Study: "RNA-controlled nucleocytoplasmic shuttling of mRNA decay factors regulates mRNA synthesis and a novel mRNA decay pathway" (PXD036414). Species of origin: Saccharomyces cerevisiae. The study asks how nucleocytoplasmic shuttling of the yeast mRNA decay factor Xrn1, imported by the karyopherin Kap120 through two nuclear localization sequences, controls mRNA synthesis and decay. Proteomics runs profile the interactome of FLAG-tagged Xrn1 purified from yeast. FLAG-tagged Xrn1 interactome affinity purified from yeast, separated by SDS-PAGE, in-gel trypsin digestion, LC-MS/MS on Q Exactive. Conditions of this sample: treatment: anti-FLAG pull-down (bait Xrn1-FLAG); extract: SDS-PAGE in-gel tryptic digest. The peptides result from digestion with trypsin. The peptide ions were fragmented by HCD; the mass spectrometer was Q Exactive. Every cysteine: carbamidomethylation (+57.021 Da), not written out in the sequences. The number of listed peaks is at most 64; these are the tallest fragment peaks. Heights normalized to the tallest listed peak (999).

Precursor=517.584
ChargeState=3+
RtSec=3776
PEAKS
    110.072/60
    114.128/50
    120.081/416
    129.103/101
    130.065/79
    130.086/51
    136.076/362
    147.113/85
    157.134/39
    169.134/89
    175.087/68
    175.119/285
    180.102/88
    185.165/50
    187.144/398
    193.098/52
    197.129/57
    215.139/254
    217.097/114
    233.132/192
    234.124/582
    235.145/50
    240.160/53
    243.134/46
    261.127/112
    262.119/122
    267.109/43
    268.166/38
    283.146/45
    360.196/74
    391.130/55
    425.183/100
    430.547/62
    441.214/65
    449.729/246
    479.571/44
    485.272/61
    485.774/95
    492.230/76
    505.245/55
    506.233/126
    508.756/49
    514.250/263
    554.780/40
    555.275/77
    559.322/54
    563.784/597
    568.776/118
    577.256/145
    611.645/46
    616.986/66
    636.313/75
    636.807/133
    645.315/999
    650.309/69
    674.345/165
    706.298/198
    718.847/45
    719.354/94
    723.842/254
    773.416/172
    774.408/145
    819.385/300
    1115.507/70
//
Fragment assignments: 175.119 y1 +R; 449.729 y7 2+; 514.250 y8 2+ +E; 563.784 y9 2+ +V; 645.315 y10 2+ +Y; 430.547 y10 3+; 718.847 y11 2+ +F; 479.571 y11 3+; 262.119 b2 +NF; 425.183 b3 +Y; 441.214 y7-NH3 2+; 505.245 y8-H2O 2+; 554.780 y9-H2O 2+; 555.275 y9-NH3 2+; 636.313 y10-H2O 2+; 636.807 y10-NH3 2+; 234.124 a2; 267.109 int(EH); 110.072 Imm-H; 120.081 Imm-F; 136.076 Imm-Y
Match: NFYVEHESVRDR, 99%
Modifications: none
Monoisotopic mass: 1549.7274 Da
Bonds covered: 6 of 11
Organism: Saccharomyces cerevisiae
Observed mass: 1549.730 Da
Residues whose order the peaks leave open: H6-D11